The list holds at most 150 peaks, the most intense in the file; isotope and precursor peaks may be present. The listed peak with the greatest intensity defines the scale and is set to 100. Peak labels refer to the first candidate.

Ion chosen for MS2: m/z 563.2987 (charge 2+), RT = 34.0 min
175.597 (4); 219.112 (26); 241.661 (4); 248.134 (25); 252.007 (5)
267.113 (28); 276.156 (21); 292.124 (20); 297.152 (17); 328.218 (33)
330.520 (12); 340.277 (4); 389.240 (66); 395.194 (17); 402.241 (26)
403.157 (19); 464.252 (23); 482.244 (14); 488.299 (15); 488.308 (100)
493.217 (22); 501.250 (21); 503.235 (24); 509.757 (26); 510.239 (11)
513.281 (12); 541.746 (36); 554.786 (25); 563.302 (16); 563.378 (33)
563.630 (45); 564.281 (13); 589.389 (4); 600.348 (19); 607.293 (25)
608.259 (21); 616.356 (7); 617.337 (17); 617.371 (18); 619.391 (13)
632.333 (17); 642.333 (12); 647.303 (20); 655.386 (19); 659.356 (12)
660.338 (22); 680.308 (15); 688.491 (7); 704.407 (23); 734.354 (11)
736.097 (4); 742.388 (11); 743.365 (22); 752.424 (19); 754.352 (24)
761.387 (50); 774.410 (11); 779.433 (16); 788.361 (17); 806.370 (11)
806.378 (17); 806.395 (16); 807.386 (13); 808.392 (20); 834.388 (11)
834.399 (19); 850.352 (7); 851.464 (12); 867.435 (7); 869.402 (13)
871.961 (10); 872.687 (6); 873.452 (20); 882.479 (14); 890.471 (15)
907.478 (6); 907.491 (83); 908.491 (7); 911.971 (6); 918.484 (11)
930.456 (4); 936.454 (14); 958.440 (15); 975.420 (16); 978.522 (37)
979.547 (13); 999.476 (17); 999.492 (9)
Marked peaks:
219.11: b2
276.16: y2
389.24: y3
482.24: a4
488.31: y4
493.22: b4-NH3
510.24: b4
554.79: prec-NH3^2+
563.30: prec^2+
616.36: y5
779.43: y6
890.47: y7-NH3
907.49: y7
908.49: y7 13C
978.52: y8
Possible sequences:
  FAQYQVLEK (confident)
Molecular formula: C53H80N12O15
Theoretical neutral mass: 1124.5866 Da
Precursor error: -3.3 ppm
Intensity explained: 28%
Cleavages seen: 7 of 8
From protein: Chromosome partition protein Smc (NEF87_001192, A0ABY6HPT7)
Observed mass: 1124.583 Da

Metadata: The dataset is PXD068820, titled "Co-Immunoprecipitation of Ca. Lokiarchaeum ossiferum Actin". The sample was sourced from Candidatus Lokiarchaeum ossiferum. Sample conditions: material: formaldehyde-crosslinked cell lysate; treatment: anti-Lokiactin antibody pull-down; extract: immunoprecipitation, on-bead digest. Protein cleavage by trypsin. The instrument used was timsTOF HT.